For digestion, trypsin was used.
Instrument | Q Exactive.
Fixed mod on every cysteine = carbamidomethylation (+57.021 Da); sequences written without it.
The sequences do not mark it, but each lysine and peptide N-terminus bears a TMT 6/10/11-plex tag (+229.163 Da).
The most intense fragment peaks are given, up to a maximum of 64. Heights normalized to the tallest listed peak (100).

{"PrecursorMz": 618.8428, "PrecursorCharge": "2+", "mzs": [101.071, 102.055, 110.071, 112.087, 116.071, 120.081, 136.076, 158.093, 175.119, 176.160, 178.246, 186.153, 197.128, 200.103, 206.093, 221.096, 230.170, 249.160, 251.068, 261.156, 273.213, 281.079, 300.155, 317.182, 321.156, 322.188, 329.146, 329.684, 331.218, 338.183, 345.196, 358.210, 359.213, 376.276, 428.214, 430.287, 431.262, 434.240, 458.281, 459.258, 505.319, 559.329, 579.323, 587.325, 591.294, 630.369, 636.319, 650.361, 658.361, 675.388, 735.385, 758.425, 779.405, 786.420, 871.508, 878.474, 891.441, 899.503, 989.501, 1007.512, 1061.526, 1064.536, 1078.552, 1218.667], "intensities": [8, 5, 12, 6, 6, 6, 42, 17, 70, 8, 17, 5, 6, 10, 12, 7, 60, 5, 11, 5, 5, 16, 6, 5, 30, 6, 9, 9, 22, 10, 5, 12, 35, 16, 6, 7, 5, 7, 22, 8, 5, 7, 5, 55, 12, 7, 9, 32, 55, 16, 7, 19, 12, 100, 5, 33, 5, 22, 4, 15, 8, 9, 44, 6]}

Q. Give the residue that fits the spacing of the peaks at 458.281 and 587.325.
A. The separation is 129.044, consistent with glutamate (E) at residue mass 129.043.

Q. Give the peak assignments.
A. 101.071 (Q immonium), 102.055 (E immonium), 112.087 (R-NH3 immonium), 136.076 (Y immonium), 158.093 (y1-NH3), 175.119 (y1), 200.103 (internal-AQ), 230.170 (tag ion), 300.155 (internal-VEA), 321.156 (y2-NH3), 329.146 (internal-EAQ), 331.218 (a1), 338.183 (y2), 359.213 (b1), 428.214 (internal-VEAQ), 430.287 (a2), 434.240 (y3-NH3), 458.281 (b2), 559.329 (a3), 579.323 (y4), 587.325 (b3), 630.369 (a4), 650.361 (y5), 658.361 (b4), 758.425 (a5), 779.405 (y6), 786.420 (b5), 871.508 (a6), 878.474 (y7), 899.503 (b6)

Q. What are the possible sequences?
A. EVEAQIYR, confident, 99%

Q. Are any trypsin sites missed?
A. Count: 0.